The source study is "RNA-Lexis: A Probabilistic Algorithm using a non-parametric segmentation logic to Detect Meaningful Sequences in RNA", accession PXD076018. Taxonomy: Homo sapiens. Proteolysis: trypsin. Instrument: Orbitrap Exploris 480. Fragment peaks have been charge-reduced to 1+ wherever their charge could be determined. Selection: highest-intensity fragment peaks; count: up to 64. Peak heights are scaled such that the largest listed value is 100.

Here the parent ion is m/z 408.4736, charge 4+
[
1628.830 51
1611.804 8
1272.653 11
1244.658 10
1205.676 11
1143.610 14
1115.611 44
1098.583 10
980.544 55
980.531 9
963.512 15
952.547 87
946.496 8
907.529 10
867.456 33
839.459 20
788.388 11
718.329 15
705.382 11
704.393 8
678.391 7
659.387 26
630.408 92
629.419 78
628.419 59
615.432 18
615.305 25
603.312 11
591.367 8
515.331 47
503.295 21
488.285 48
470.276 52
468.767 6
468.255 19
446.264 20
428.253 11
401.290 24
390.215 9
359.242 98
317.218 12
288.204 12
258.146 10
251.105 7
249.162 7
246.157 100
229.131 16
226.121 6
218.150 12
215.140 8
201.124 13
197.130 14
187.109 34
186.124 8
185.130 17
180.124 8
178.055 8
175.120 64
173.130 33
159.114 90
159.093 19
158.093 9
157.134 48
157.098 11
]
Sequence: [+57.0215]-KFWGKYLYEIAR
Chance of being right: 0.50
Close rivals: K[+57.0215]FWGKYLYEIAR [0.35]
The doubt is over which residue is modified.
Source protein: Albumin (ALB, P02769); Position in protein: 156-167; Species: Bos taurus; Observed mass: 1629.865 Da
Ions assigned for the first candidate: y1-NH3 = 158.093, imm W = 159.093, y1 = 175.120, y3²⁺ = 180.124, b1 = 186.124, y2-NH3 = 229.131, y2 = 246.157, y3 = 359.242, y4-H2O = 470.276, y4 = 488.285, b5 = 704.393, a6 = 839.459, b6 = 867.456, a7 = 952.547, b7-NH3 = 963.512, b7 = 980.531, a8 = 1115.611, b8 = 1143.610, a9 = 1244.658, b9 = 1272.653